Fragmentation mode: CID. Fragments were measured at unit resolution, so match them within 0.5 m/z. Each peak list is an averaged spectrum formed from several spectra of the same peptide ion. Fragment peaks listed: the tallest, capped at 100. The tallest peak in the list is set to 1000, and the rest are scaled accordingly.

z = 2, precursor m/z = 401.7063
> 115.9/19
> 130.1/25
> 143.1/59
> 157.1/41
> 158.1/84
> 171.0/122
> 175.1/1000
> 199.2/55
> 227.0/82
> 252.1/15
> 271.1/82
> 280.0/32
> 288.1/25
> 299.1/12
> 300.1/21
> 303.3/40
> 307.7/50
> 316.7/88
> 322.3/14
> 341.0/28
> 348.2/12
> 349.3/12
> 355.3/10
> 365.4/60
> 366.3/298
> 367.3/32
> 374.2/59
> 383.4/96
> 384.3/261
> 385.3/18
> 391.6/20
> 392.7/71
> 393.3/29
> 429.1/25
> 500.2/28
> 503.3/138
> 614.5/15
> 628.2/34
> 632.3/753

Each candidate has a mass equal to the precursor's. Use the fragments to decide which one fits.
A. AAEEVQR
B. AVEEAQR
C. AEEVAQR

The answer is B. Matched ions (b and y): 6 for A, 13 for B and 7 for C.

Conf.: 0.99
Fragment matches: y1 at 175.1; y2 at 303.3; y3 at 374.2; y4 at 503.3; y5 at 632.3; y5 2+ at 316.7; y6 2+ at 366.3; b2 at 171.0; b3 at 300.1; b4 at 429.1; b5 at 500.2; b6 at 628.2; y1-H2O at 157.1; y1-NH3 at 158.1; a2 at 143.1; prec-H2O 2+ at 392.7